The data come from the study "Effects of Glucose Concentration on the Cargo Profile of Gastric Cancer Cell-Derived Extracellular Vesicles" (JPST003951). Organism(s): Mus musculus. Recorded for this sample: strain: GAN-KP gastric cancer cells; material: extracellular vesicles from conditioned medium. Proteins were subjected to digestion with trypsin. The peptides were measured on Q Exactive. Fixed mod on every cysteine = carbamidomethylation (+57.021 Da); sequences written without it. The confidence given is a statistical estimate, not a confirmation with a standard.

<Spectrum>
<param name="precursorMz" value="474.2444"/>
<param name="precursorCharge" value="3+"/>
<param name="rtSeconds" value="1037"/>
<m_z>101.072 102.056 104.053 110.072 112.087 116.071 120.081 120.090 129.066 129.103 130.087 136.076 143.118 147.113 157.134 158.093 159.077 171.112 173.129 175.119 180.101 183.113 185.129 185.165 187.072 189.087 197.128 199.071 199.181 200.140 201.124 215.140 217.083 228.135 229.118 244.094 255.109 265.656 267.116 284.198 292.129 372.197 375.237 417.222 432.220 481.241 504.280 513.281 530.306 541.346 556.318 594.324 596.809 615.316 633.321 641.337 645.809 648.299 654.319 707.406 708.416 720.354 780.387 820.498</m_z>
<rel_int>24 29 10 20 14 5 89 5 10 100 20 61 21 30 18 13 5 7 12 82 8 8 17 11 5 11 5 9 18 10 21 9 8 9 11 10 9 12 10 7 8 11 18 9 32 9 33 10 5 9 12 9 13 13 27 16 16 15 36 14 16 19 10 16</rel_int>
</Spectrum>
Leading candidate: IDRQQFEETVR [99%]
Error: +0.5 ppm | Intensity explained: 41% | Bond coverage: 8 of 10 | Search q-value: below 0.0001 | Source protein: Golgin subfamily A member 7 (Golga7, Q91W53) | Residues: 38-48
What each peak is: [(175.119, "y1"), (375.237, "y3"), (504.280, "y4"), (633.321, "y5"), (780.387, "y6"), (596.809, "y9(2+)"), (654.319, "y10(2+)"), (229.118, "b2"), (513.281, "b4"), (641.337, "b5"), (158.093, "y1-17"), (615.316, "y5-18"), (645.809, "y10-17(2+)"), (201.124, "a2"), (101.072, "immonium Q"), (102.056, "immonium E"), (112.087, "immonium R-17"), (120.081, "immonium F")]